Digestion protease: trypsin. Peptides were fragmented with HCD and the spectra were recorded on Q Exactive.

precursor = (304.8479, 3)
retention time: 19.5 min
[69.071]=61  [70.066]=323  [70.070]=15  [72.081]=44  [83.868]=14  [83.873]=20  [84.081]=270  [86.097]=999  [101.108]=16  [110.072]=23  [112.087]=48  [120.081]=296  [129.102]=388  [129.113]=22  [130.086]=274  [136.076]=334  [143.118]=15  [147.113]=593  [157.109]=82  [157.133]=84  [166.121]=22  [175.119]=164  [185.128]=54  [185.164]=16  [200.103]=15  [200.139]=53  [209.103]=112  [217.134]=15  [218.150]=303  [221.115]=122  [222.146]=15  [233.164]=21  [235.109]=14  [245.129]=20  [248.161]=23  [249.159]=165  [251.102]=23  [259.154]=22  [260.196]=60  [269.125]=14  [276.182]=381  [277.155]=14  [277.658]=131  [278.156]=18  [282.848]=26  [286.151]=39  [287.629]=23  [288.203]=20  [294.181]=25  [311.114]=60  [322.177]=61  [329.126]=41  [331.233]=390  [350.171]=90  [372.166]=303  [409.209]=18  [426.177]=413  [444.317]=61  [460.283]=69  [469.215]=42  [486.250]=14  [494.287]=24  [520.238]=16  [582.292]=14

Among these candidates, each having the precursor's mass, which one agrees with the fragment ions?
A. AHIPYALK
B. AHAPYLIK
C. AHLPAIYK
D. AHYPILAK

Option D. Matches among the b and y ions: 6 for A, 3 for B, 2 for C and 10 for D.

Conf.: 99%
What each peak is: {"immonium L/I": 86.097, "y1": 147.113, "y3": 331.233, "y1-18": 129.102, "immonium Y": 136.076, "immonium P": 70.066, "b3": 372.166, "y2": 218.150, "y1-17": 130.086, "immonium K-17": 84.081, "b2": 209.103, "int. LA-28": 157.133, "y4": 444.317, "int. LA": 185.128, "y2-18": 200.139, "b4": 469.215, "immonium H": 110.072, "y3^2": 166.121, "immonium K": 101.108, "b5": 582.292, "b4^2": 235.109}